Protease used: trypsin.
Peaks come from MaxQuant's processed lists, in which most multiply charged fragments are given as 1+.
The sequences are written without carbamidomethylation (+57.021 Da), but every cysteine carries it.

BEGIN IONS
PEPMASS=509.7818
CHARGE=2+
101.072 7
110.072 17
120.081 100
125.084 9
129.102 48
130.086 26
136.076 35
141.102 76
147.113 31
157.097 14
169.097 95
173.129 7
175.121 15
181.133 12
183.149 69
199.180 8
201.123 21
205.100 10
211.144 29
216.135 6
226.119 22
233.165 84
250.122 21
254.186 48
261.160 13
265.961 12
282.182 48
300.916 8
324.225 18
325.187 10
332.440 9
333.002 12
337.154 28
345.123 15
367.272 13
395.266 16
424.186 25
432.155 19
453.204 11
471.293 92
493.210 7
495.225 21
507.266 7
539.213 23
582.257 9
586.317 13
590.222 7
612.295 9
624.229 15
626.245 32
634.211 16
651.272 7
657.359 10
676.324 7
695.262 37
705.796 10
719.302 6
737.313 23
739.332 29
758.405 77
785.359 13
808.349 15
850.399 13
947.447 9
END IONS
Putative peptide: FITADPQVK (firm)
Molecular formula: C47H75N11O14
Monoisotopic mass: 1017.5495 Da
Precursor mass error: -0.4 ppm
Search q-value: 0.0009
Measured neutral mass: 1017.549 Da
Residues the ladder does not order: F1-I2, P6-V8
Peak annotations: Imm-Q 101.072 | Imm-F 120.081 | y1-H2O 129.102 | y1-NH3 130.086 | y1 147.113 | a2 233.165 | b2 261.160 | internal-PQV 325.187 | y4 471.293 | y5 586.317 | y6 657.359 | y7 758.405